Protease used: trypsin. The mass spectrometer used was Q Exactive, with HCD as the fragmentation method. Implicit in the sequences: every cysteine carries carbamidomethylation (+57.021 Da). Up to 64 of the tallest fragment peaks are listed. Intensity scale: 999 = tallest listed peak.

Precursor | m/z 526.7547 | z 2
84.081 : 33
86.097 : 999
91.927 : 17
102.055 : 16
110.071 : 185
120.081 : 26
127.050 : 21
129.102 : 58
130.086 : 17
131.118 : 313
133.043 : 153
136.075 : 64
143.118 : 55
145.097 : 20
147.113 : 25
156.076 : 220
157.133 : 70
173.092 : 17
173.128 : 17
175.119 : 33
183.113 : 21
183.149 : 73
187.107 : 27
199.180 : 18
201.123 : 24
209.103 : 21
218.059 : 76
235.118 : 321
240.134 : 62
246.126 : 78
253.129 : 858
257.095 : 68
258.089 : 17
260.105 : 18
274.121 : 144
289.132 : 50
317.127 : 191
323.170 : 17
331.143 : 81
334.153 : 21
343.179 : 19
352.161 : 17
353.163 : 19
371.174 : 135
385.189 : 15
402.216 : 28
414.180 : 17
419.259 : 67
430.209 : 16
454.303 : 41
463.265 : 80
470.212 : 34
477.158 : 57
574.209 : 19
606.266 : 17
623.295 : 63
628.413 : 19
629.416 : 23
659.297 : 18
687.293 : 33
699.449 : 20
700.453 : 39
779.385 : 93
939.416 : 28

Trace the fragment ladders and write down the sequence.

The precursor's neutral mass is 1051.495 Da, given m/z 526.7547 and charge 2+.

y ladder from the C-terminus, baseline water + proton = 19.018:
y1 156.076: +137.058 = H
y2 253.129: +97.053 = P
y4 463.265: +210.136 = perhaps L/I + P (order unknown)
y5 623.295: +160.030 = C(+57.02)
y? 779.385: +156.090 = perhaps R, or G + V (order unknown)
y? 939.416: +160.031 = C(+57.02)
Taking the last y ion from MH+ leaves 113.09 = L/I

Take a proton (1.007) as the start and read the b series from the N-terminus:
b2 274.121: +273.114 = perhaps C(+57.02) + L/I, or S + W (order unknown)
b3 331.143: +57.022 = G
b4 430.209: +99.066 = V
b6 687.293: +257.084 = perhaps C(+57.02) + P, or E + Q (order unknown)
Last b ion to MH+ minus water: 347.20 = a gap that this step does not resolve

From b 687.293, y 463.265 and the neutral mass: 97.05 = P
From b 687.293, y 253.129 and the neutral mass: 113.09 = L/I

The spectrum is assigned to ICGVCPIPH, calculated mass 1051.494 Da. Note that the steps do not separate L from I.

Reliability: confident
Fragment annotation: 156.076 -> y1; 253.129 -> y2; 463.265 -> y4; 623.295 -> y5; 779.385 -> y7; 939.416 -> y8; 470.212 -> y8++; 274.121 -> b2; 331.143 -> b3; 430.209 -> b4; 687.293 -> b6; 235.118 -> y2-H2O; 246.126 -> a2; 402.216 -> a4; 659.297 -> a6; 218.059 -> CG internal; 258.089 -> CP internal; 260.105 -> VC internal; 317.127 -> CGV internal; 371.174 -> CPI internal; 414.180 -> GVCP internal; 477.158 -> CGVC internal; 86.097 -> imm. L/I; 110.071 -> imm. H; 133.043 -> imm. C(cam)